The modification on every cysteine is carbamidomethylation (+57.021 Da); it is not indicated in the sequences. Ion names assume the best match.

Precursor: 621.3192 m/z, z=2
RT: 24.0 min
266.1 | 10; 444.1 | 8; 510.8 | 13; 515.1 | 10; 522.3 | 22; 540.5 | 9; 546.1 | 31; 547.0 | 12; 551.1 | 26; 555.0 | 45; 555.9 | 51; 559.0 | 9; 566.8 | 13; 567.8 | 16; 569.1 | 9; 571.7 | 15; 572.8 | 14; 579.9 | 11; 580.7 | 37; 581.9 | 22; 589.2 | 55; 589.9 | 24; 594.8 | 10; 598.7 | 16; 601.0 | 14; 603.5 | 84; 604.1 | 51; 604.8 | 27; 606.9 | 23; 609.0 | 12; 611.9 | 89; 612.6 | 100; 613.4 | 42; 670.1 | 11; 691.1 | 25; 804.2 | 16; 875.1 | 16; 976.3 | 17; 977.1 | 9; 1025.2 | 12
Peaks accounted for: 551.1 [y5], 875.1 [y9], 976.3 [y10 +T], 266.1 [b2 +KH], 691.1 [b7], 804.2 [b8 +L], 555.0 [b11^2+ +SM[Oxidation]A], 611.9 [p-H2O^2+], 977.1 [y10 iso1]
Top candidate: KHTGPGILSM[Oxidation]AN (35%); or KHTGPGLLSM[Oxidation]AN (20%)
The I/L forms fit the peaks equally well.
Observed mass: 1240.624 Da

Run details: Digestion enzyme: trypsin. Fragmentation | CID. Expect fragment mass errors of up to 0.5 m/z.